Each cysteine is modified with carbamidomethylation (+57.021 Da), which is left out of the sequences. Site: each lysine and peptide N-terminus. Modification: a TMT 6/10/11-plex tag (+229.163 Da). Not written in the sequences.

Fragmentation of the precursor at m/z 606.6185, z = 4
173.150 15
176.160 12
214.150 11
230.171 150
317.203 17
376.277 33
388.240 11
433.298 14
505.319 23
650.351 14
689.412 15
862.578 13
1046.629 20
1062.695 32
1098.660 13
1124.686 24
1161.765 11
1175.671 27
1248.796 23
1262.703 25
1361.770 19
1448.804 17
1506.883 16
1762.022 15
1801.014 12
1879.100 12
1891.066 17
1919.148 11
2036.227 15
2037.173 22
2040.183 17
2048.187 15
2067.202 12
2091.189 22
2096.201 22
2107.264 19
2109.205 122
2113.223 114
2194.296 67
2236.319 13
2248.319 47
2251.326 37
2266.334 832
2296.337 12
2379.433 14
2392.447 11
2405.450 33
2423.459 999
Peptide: SAATKEESVSLKEK
Posterior probability: 90%
Close rivals: none
Theoretical neutral mass: 2422.4454 Da; Error: -0.2 ppm; Matched intensity: 49%; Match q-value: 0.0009; From protein: Cyclin-dependent kinase 13 (CDK13, Q14004); Taxon: Homo sapiens; Observed mass: 2422.445 Da
What each peak is:
| m/z | ion |
|---|---|
| 230.171 | tag ion |
| 317.203 | b1 |
| 376.277 | y1 |
| 388.240 | b2 |
| 505.319 | y2 |
| 862.578 | y3 |
| 1046.629 | b6 |
| 1062.695 | y5 |
| 1161.765 | y6 |
| 1175.671 | b7 |
| 1248.796 | y7 |
| 1262.703 | b8 |
| 1361.770 | b9 |
| 1448.804 | b10 |
| 1506.883 | y9 |
| 1919.148 | b12 |
| 2036.227 | y12 |
| 2048.187 | b13 |
| 2107.264 | y13 |
| 2423.459 | parent |

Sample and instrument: The sample under study is from Homo sapiens. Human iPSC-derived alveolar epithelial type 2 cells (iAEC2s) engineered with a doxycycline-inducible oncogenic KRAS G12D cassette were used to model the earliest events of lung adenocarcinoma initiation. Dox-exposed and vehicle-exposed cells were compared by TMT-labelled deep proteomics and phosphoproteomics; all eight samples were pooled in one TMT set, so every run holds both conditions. Conditions of this sample: strain: iPSC line with NKX2-1 GFP and SFTPC tdTomato reporters; material: iPSC-derived alveolar epithelial type 2 cells; genotype: doxycycline-inducible KRAS G12D in AAVS1; extract: whole proteome; tmt mix: doxycycline vs vehicle. Digested with trypsin. Run on Q Exactive HF-X. Charge deconvolution was applied to those fragments whose charge was readable.